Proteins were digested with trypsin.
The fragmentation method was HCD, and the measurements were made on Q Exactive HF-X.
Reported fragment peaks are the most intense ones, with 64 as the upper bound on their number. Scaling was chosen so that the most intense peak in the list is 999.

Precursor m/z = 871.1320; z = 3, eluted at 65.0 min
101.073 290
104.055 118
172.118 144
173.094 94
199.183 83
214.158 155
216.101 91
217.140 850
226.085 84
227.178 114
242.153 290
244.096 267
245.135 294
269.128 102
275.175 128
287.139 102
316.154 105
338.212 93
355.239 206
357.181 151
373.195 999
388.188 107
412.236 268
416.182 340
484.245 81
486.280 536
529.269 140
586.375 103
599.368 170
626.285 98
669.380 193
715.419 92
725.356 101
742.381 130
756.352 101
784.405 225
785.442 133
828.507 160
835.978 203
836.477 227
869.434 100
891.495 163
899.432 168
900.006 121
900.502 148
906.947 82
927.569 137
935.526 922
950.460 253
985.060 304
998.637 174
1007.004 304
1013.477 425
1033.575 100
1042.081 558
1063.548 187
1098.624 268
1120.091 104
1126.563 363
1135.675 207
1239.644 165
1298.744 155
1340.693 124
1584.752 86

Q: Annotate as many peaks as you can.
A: [(275.175, "y2"), (412.236, "y3"), (669.380, "y6"), (784.405, "y7"), (899.432, "y8"), (1013.477, "y9"), (1126.563, "y10"), (1239.644, "y11"), (1340.693, "y12"), (906.947, "y16^2"), (950.460, "y17^2"), (1007.004, "y18^2"), (1063.548, "y19^2"), (1120.091, "y20^2"), (245.135, "b2"), (373.195, "b3"), (486.280, "b4"), (599.368, "b5"), (217.140, "a2"), (199.183, "internal-LI-28"), (214.158, "internal-IQ-28"), (227.178, "internal-LI"), (242.153, "internal-IQ"), (316.154, "internal-LSD"), (355.239, "internal-IQL"), (101.073, "imm. Q"), (104.055, "imm. M")]

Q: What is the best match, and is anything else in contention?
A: MIQLILSDLDETLLNDDGSIHQK (probable, 90%)
Apparently also in the isolation window: ATNELNVAQTGTLYHAVLEAVLQR, charge 3, m/z 871.15; its peaks: b2 173.094, b3 287.139, b4 416.182, b5 529.269, y5 586.375, y6 715.419, b7 742.381, y7 828.507, y8 927.569, y10 1135.675, y11 1298.744